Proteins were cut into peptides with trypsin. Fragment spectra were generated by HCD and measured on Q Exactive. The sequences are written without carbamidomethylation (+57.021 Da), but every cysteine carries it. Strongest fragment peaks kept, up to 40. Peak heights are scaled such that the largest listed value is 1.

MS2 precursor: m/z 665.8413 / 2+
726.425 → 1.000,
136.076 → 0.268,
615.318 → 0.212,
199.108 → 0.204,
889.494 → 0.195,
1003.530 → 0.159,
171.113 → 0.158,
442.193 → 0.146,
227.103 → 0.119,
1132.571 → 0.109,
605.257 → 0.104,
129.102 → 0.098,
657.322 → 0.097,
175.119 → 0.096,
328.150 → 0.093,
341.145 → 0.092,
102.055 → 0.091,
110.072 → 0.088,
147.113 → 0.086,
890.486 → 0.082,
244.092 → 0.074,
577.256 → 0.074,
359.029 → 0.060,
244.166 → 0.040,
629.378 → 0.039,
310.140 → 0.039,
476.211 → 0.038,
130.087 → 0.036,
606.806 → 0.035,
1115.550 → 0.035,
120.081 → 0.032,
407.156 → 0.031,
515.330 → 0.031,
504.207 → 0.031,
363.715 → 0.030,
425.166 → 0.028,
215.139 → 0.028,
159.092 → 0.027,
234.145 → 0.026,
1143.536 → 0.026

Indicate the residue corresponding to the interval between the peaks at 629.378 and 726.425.
Observed difference: 97.047. Matching residue: proline (P). Residue mass: 97.053.

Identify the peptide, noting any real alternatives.
TPENYPNGGLIR
ID confidence: 0.99
Runners-up: none

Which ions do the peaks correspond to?
102.055	imm(E)
136.076	imm(Y)
171.113	a2
175.119	y1
199.108	b2
227.103	internal PE
244.092	internal EN
310.140	b3-H2O
328.150	b3
341.145	internal PEN
363.715	y7^2+
407.156	internal ENY
425.166	b4-NH3
442.193	b4
504.207	internal PENY
515.330	y5
605.257	b5
606.806	y11-NH3^2+
615.318	y11^2+
629.378	y6
657.322	prec-NH3^2+
726.425	y7
889.494	y8
1003.530	y9
1115.550	y10-NH3
1132.571	y10

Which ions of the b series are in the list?
b2, b3, b4 and b5.

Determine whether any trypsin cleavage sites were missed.
No site was missed.

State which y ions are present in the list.
y1, y5, y6, y7, y8, y9, y10 and y11.

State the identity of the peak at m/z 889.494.
Peak at m/z 889.494, assigned y8: the last 8 residues (YPNGGLIR), charge 1+.